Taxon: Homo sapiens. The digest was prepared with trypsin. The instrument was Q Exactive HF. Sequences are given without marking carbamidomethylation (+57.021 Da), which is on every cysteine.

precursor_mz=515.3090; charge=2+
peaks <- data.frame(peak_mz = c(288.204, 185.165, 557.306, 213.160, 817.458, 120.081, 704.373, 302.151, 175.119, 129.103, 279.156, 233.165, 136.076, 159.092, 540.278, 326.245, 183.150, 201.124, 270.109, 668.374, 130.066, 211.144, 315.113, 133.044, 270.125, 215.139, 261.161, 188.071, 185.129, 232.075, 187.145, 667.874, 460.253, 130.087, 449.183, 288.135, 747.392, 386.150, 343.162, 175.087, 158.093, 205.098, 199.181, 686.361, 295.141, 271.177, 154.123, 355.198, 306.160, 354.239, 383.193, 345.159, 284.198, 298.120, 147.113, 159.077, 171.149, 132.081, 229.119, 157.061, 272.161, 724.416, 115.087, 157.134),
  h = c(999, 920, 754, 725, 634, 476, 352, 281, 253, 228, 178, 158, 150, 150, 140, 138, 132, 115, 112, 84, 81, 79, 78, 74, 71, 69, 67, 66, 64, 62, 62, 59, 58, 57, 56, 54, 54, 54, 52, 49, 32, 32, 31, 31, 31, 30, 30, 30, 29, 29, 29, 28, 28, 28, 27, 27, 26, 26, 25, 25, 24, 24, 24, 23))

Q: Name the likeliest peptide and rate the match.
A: LVLFPGDLR
Confidence: almost certain

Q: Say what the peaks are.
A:
m/z 120.08: immonium F
m/z 158.09: y1-NH3
m/z 175.12: y1
m/z 185.17: a2
m/z 201.12: internal DL-CO
m/z 213.16: b2
m/z 229.12: internal DL
m/z 233.17: internal LF-CO
m/z 261.16: internal LF
m/z 270.11: internal PGD
m/z 271.18: y2-NH3
m/z 279.16: y5++
m/z 288.20: y2
m/z 302.15: internal FPG
m/z 326.25: b3
m/z 383.19: internal PGDL
m/z 460.25: y4
m/z 540.28: y5-NH3
m/z 557.31: y5
m/z 686.36: y6-H2O
m/z 704.37: y6
m/z 817.46: y7

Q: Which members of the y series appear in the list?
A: y1, y2, y4, y5, y6 and y7.